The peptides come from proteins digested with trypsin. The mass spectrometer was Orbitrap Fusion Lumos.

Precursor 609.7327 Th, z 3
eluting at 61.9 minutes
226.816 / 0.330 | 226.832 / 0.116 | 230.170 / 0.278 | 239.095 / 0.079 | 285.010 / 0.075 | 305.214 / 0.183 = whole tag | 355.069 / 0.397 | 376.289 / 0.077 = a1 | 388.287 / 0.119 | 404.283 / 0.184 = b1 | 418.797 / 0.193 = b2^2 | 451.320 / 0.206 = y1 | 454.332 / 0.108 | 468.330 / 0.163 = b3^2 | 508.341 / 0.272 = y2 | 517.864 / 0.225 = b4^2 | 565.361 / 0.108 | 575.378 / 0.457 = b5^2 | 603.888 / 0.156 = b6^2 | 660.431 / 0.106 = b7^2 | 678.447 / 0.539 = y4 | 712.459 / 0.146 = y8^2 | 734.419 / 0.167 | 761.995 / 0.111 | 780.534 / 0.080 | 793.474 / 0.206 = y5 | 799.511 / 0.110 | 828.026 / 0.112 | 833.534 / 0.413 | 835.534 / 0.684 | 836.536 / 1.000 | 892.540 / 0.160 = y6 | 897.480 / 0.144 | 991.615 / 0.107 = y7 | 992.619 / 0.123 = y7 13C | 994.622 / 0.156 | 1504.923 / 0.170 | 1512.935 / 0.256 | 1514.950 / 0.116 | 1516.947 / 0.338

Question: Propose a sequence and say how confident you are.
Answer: [TMTpro]-VK[TMTpro]VVN[Deamidated]GLGK[TMTpro]
Posterior probability: 99%

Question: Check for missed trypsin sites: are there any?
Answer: 1, namely after K2.

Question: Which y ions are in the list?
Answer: y1, y2, y4, y5, y6, y7 and y8.

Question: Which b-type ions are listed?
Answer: b1, b2, b3, b4, b5, b6 and b7.